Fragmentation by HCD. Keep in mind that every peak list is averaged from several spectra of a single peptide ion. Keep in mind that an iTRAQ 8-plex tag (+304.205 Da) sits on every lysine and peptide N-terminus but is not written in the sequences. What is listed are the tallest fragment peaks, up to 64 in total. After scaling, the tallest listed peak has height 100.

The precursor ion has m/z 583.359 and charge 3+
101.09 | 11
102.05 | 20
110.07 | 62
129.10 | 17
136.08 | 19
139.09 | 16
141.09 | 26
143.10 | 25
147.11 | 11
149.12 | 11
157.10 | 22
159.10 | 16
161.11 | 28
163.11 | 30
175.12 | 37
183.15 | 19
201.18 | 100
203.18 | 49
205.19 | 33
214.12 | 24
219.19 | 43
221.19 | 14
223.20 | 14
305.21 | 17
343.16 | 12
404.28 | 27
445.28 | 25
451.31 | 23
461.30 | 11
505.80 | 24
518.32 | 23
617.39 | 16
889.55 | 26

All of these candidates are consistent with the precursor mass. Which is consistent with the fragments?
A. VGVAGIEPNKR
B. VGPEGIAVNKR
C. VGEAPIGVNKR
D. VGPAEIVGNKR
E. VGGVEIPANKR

Best fit: E
Matched ions (b and y): 3 for A, 3 for B, 3 for C, 3 for D and 7 for E.

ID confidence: 99%
Peak labels:
- 102.05: imm(E)
- 175.12: y1
- 305.21: intact tag
- 404.28: b1
- 445.28: y5^2
- 461.30: b2
- 518.32: b3
- 617.39: b4
- 889.55: y5